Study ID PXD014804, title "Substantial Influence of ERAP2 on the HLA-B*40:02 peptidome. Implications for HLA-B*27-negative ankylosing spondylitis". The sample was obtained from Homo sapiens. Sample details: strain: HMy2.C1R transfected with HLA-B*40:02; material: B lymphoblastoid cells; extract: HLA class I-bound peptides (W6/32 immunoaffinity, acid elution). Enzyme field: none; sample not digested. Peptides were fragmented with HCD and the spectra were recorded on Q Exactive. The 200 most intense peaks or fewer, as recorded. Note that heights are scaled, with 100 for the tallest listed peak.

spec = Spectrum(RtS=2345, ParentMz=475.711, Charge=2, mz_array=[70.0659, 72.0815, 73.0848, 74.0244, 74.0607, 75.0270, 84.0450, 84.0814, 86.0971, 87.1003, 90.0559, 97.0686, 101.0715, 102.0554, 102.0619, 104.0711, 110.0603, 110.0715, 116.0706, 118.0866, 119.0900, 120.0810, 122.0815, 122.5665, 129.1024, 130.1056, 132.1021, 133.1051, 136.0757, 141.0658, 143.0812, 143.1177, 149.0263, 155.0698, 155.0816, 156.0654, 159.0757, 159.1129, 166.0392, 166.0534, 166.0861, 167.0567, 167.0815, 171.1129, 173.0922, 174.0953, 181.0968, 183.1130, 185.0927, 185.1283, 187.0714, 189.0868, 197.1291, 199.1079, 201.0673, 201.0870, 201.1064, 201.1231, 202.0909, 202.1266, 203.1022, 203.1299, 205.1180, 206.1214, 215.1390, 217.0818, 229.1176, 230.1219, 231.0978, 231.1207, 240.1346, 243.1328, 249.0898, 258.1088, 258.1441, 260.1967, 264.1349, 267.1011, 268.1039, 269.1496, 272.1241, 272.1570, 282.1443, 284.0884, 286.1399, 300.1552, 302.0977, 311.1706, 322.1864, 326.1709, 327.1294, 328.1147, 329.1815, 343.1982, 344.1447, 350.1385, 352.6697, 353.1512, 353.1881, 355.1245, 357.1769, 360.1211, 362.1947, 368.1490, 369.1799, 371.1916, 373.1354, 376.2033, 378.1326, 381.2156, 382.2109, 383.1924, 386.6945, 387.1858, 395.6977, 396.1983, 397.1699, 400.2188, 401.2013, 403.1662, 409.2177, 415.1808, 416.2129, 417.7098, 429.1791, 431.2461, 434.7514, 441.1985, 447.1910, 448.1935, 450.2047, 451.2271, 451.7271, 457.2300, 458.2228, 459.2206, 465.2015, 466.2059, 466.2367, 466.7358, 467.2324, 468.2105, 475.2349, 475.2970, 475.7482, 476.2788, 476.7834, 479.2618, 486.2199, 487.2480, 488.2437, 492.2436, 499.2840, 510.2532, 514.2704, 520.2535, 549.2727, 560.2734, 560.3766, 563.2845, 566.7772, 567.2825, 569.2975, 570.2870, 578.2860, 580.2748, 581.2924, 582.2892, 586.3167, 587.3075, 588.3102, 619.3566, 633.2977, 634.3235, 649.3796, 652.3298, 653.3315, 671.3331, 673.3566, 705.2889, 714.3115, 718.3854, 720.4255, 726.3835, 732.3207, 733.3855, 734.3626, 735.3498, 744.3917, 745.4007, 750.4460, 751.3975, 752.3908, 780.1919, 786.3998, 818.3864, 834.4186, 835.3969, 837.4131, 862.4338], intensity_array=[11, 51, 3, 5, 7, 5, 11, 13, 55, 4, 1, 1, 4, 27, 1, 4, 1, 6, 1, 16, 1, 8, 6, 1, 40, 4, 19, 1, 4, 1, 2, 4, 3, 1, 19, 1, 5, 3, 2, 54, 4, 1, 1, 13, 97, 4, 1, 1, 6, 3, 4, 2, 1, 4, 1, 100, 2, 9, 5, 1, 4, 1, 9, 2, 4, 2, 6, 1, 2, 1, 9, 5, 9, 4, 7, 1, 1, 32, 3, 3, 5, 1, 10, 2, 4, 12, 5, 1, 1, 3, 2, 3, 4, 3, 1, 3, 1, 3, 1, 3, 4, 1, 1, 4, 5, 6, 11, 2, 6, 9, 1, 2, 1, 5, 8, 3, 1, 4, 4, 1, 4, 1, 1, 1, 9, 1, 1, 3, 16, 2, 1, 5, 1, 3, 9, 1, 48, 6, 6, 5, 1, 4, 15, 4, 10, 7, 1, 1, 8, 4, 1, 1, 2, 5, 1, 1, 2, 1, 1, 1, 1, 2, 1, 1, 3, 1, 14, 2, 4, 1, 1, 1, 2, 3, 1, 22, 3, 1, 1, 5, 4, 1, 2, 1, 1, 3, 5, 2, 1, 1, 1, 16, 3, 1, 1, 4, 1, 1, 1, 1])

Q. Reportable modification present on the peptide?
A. Yes. Present: oxidation on M9.

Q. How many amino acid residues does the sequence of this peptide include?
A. Number of residues: 9.

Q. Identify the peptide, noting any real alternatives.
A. AEGDLPTTM(+15.99) (0.99)

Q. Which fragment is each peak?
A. 201.0870 b2, 173.0922 a2, 86.0971 imm(L/I), 166.0534 y1, 465.2015 y4, 267.1011 y2, 102.0554 imm(E), 447.1910 y4-H2O, 171.1129 int(PT-CO), 70.0659 imm(P), 373.1354 b4, 84.0450 imm(E-H2O), 458.2228 a5, 201.1231 int(DL-CO), 249.0898 y2-H2O, 486.2199 b5, 74.0607 imm(T), 229.1176 int(DL), 466.2059 y4 M+1, 302.0977 int(EGD), 159.0757 int(EG-CO), 202.0909 b2 M+1, 203.1022 y2-CH4SO, 174.0953 a2 M+1, 87.1003 imm(L/I) M+1, 187.0714 int(EG), 401.2013 y4-CH4SO, 199.1079 int(PT), 286.1399 int(GDL), 468.2105 b5-H2O, 368.1490 y3, 258.1088 b3, 578.2860 y5, 355.1245 b4-H2O, 326.1709 int(DLP), 350.1385 y3-H2O, 268.1039 y2 M+1, 284.0884 int(EGD-H2O), 383.1924 int(GDLP), 448.1935 y4-H2O M+1, 230.1219 int(DL) M+1, 560.2734 y5-H2O, 181.0968 int(PT-H2O), 202.1266 int(DL-CO) M+1, 167.0567 y1 M+1, 415.1808 int(EGDL), 732.3207 y7-H2O
Further peaks fit a co-eluting peptide: AEVAAEKSF, 2+, precursor 476.24. Ions: 166.0861 y1, 300.1552 b3, 371.1916 b4, 381.2156 y3, 510.2532 y4, 581.2924 y5, 652.3298 y6, 751.3975 y7, 786.3998 b8